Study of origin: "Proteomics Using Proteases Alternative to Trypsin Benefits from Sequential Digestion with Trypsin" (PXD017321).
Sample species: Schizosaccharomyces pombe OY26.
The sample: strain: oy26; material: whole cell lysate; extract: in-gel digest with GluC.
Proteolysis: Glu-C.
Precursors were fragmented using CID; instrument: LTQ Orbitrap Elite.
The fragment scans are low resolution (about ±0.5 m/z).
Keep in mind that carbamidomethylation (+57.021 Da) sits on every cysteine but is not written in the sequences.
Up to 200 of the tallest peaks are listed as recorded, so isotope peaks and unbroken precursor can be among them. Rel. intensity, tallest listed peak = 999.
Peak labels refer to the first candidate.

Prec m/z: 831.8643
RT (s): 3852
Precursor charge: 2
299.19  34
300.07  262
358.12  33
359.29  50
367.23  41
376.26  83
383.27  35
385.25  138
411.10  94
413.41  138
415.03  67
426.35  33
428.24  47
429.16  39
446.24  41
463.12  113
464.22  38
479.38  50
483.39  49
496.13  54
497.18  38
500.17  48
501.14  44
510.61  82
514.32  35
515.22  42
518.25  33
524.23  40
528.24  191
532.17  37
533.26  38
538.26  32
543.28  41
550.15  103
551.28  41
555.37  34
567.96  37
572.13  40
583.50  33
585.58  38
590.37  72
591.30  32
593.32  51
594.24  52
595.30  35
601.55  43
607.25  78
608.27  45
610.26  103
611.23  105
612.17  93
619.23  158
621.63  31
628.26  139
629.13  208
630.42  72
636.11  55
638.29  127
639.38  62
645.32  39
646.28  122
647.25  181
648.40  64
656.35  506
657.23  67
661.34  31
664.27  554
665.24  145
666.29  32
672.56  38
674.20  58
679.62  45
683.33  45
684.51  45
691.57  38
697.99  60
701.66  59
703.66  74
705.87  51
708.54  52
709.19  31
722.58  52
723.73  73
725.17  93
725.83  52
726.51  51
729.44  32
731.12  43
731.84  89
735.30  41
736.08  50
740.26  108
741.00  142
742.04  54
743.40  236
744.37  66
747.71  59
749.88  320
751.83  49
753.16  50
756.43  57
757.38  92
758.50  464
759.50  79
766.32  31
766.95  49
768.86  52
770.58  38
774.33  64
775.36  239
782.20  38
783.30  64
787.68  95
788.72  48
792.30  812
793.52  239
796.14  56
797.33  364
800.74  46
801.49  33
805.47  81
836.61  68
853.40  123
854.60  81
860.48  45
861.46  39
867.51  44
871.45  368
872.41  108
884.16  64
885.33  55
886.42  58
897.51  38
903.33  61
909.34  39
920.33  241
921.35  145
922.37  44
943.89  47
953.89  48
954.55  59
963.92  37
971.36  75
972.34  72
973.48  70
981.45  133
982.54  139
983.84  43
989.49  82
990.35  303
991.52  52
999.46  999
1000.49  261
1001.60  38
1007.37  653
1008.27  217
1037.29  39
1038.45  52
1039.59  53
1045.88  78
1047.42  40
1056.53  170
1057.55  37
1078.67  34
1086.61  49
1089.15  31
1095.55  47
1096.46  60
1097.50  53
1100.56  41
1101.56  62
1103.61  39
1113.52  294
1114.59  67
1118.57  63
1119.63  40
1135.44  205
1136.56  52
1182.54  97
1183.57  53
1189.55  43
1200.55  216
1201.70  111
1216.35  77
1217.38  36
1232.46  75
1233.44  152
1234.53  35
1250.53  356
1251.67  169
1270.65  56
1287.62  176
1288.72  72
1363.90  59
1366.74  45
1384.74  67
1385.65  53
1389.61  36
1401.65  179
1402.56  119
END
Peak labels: y3+ +NNE 376.26 | y4+ +S 463.12 | y5+ +S 550.15 | y6+ +G 607.25 | y7+ +G 664.27 | y8+ +Q 792.30 | y9+ +Q 920.33 | y10+ +S 1007.37 | y11+ +Q 1135.44 | y12+ +D 1250.53 | b3+ +LDA 300.07 | b5+ +LD 528.24 | b6+ +Q 656.35 | b7+ +S 743.40 | b8+ +Q 871.45 | b9+ +Q 999.46 | b10+ +G 1056.53 | b11+ +G 1113.52 | b12+ +S 1200.55 | b13+ +S 1287.62 | b14+ +N 1401.65 | y3-H2O+ 358.12 | y5-H2O+ 532.17 | y7-H2O+ 646.28 | y7-NH3+ 647.25 | y8-H2O+ 774.33 | y10-NH3+ 990.35 | y12-H2O+ 1232.46 | y12-NH3+ 1233.44 | b6-H2O+ 638.29 | b8-H2O+ 853.40 | b9-H2O+ 981.45 | b9-NH3+ 982.54 | b10-H2O+ 1038.45 | b11-H2O+ 1095.55 | b11-NH3+ 1096.46 | b12-H2O+ 1182.54 | a4+ 385.25 | a6+ 628.26 | y4+ iso1 464.22 | y5+ iso1 551.28 | y7-NH3+ iso1 648.40 | b6+ iso1 657.23 | y7+ iso1 665.24 | b7+ iso1 744.37 | b8-H2O+ iso1 854.60 | b8+ iso1 872.41 | y9+ iso1 921.35 | y10-NH3+ iso1 991.52 | b9+ iso1 1000.49 | y10+ iso1 1008.27 | b10+ iso1 1057.55 | b11-NH3+ iso1 1097.50 | b11+ iso1 1114.59 | y11+ iso1 1136.56 | b12+ iso1 1201.70 | y12-NH3+ iso1 1234.53 | y12+ iso1 1251.67 | b13+ iso1 1288.72 | b14+ iso1 1402.56
Possible identities:
* LDALDQSQQGGSSNNE | 0.99
Modified residues: none
Mass error: +0.7 ppm
Backbone bonds with an ion: 12 of 15
From protein: 26S proteasome regulatory subunit 6A (tbp1, O14126)
Taxon: Schizosaccharomyces pombe
Measured neutral mass: 1661.714 Da
Stretches of unproven order: L1-A3, N15-E16